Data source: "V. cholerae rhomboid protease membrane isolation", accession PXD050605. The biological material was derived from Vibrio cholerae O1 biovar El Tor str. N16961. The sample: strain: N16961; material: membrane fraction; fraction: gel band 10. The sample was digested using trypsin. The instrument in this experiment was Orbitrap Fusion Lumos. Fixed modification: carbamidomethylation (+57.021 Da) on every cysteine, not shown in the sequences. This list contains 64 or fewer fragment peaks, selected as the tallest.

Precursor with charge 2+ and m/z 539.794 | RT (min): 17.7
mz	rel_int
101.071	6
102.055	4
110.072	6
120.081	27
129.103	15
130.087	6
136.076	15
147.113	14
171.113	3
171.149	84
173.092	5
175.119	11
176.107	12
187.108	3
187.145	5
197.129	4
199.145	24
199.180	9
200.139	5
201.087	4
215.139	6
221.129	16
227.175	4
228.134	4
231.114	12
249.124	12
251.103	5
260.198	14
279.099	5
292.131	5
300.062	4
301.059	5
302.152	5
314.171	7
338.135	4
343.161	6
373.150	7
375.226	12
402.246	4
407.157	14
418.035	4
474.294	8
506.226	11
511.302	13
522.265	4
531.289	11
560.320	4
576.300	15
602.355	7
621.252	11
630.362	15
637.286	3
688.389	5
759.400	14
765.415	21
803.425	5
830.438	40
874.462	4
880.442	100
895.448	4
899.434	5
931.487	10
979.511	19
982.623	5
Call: VVDYQVDIK
Reliability: 0.99
Molecular formula: C49H79N11O16
Calculated mass: 1077.5706 Da
Share of listed intensity explained: 54%
Bond coverage: 8 of 8
Protein's organism: Vibrio cholerae
Measured neutral mass: 1077.573 Da
Residues whose order the peaks leave open: none
Identified fragments: {"y(7)": 880.442, "a(2)": 171.149, "b(2)": 199.145, "y(6)": 765.415, "y(8)": 979.511, "imm(Y)": 136.076, "y(1)-H2O": 129.103, "y(2)": 260.198, "y(1)": 147.113, "DYQ internal": 407.157, "y(3)": 375.226, "VDYQ internal": 506.226, "y(4)": 474.294, "b(3)": 314.171, "y(5)": 602.355, "QVD internal": 343.161, "y(1)-NH3": 130.087, "imm(Q)": 101.071, "DY-CO internal": 251.103, "YQ internal": 292.131, "QV-CO internal": 200.139, "DY internal": 279.099, "QV internal": 228.134}